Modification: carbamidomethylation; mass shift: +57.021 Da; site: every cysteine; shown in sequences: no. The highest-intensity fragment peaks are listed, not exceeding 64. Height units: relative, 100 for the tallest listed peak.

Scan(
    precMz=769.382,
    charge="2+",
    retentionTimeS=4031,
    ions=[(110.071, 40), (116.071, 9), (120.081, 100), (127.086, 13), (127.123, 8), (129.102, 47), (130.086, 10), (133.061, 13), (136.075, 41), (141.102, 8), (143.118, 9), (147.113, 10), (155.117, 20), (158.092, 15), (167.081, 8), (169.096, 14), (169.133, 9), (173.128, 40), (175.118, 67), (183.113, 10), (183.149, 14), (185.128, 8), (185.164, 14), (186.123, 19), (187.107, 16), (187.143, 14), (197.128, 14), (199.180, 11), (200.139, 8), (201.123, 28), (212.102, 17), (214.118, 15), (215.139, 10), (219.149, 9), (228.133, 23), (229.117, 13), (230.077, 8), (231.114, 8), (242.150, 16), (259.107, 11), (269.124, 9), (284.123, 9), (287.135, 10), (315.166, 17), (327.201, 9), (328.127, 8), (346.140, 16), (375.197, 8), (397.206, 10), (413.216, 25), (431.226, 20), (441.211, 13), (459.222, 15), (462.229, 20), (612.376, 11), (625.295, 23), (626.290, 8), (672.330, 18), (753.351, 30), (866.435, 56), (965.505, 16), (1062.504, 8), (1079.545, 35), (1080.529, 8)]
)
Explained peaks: y1 +R 175.118, y3 +AE 375.197, y4 +S 462.229, y5 +Y 625.295, y6 +Q 753.351, y7 +L 866.435, y8 +V 965.505, y9 +N 1079.545, b2 +[Gln->pyro-Glu]-QF 259.107, b3 +S 346.140, b4 +I 459.222, b6 +NV 672.330, y1-NH3 158.092, y2-NH3 287.135, b3-H2O 328.127, b4-H2O 441.211, a2 231.114, a4 431.226, internal SI-CO 173.128, internal SI-H2O 183.113, internal NV-CO 186.123, internal IN-CO 200.139, internal SI 201.123, internal NV 214.118, internal IN 228.133, internal LQ 242.150, internal SIN 315.166, internal INV 327.201, imm. F 120.081, imm. Y 136.075
Sequence: [Gln->pyro-Glu]-QFSINVLQYSAER
Assignment confidence: near certain
Chemical formula: C69H104N18O22 | Calculated monoisotopic mass: 1536.7573 Da | Share of listed intensity explained: 61% | Backbone bonds with an ion: 10 of 12 | Neutral mass: 1536.749 Da

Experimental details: The proteins had been digested by trypsin. The technique used to fragment the peptides was HCD.